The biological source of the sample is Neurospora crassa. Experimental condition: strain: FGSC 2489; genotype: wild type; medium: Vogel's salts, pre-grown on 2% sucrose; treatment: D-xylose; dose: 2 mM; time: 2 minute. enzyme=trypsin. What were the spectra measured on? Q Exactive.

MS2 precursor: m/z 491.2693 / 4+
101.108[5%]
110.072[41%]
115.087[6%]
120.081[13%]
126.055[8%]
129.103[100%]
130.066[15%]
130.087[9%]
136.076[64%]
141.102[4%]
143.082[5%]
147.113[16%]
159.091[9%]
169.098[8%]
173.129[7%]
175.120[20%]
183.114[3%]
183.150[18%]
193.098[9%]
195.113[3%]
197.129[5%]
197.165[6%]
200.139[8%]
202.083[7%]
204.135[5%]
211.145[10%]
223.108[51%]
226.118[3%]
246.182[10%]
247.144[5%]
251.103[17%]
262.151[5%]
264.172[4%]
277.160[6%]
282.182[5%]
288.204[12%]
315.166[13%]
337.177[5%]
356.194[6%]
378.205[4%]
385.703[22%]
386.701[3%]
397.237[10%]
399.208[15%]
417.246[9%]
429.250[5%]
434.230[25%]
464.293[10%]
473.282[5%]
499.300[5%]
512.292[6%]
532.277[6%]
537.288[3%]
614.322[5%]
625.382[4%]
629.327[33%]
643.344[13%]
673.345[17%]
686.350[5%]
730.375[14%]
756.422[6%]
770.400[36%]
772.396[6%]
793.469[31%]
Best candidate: YKNSNISYAKPALIHSR
Match confidence: 90%
Other candidates: none found
Molecular formula: C88H140N26O25
Error: -0.1 ppm
Matched intensity: 26%
Backbone bonds with an ion: 6 of 16
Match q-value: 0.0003
Protein match: Tryptophan--tRNA ligase, cytoplasmic (trp-5, Q1K6W9)
Location: 281-297
Matched peaks: 175.120 y1 +R, 262.151 y2 +S, 399.208 y3 +H, 512.292 y4 +I, 625.382 y5 +L, 793.469 y7 +PA, 397.237 y7^2, 264.172 a2, 282.182 PAL internal, 315.166 SNI internal, 101.108 immonium K, 110.072 immonium H, 136.076 immonium Y